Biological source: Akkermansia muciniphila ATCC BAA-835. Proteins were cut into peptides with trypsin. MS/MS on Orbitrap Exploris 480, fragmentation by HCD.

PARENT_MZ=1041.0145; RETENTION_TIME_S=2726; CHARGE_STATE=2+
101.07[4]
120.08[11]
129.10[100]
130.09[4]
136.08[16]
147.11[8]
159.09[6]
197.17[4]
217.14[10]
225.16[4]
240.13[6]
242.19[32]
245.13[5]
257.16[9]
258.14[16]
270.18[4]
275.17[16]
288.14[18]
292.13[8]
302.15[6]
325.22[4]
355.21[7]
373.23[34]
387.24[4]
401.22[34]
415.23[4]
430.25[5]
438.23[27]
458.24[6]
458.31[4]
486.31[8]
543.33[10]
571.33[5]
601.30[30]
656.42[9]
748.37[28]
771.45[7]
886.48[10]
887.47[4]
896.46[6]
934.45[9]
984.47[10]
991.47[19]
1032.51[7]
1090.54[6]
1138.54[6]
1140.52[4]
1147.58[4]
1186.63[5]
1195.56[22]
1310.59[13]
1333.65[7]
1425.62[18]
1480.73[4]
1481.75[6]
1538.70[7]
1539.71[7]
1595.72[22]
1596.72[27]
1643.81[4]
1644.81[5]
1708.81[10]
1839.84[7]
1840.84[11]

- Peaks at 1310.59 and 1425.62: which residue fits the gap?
  It works out to 115.03, which fits aspartate (D) (residue mass 115.03).

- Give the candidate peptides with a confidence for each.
  IKMLGLDDGFGWFYYQK (confident)

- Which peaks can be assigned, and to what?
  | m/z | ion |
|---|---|
| 101.07 | imm(Q) |
| 120.08 | imm(F) |
| 129.10 | y_1-H2O |
| 130.09 | y_1-NH3 |
| 136.08 | imm(Y) |
| 147.11 | y_1 |
| 159.09 | imm(W) |
| 217.14 | internal ML-CO |
| 225.16 | b_2-NH3 |
| 242.19 | b_2 |
| 245.13 | internal ML |
| 257.16 | y_2-H2O |
| 258.14 | y_2-NH3 |
| 275.17 | y_2 |
| 292.13 | internal YQ |
| 302.15 | internal MLG |
| 355.21 | b_3-H2O |
| 373.23 | b_3 |
| 438.23 | y_3 |
| 458.31 | a_4 |
| 486.31 | b_4 |
| 543.33 | b_5 |
| 601.30 | y_4 |
| 656.42 | b_6 |
| 748.37 | y_5 |
| 771.45 | b_7 |
| 886.48 | b_8 |
| 934.45 | y_6 |
| 984.47 | y_16^2 |
| 991.47 | y_7 |
| 1032.51 | precursor-NH3^2 |
| 1090.54 | b_10 |
| 1138.54 | y_8 |
| 1147.58 | b_11 |
| 1195.56 | y_9 |
| 1310.59 | y_10 |
| 1333.65 | b_12 |
| 1425.62 | y_11 |
| 1480.73 | b_13 |
| 1538.70 | y_12 |
| 1539.71 | y_12 13C |
| 1595.72 | y_13 |
| 1596.72 | y_13 13C |
| 1643.81 | b_14 |
| 1644.81 | b_14 13C |
| 1708.81 | y_14 |
| 1839.84 | y_15 |
| 1840.84 | y_15 13C |

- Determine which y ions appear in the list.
  y1, y2, y3, y4, y5, y6, y7, y8, y9, y10, y11, y12, y13, y14, y15 and y16.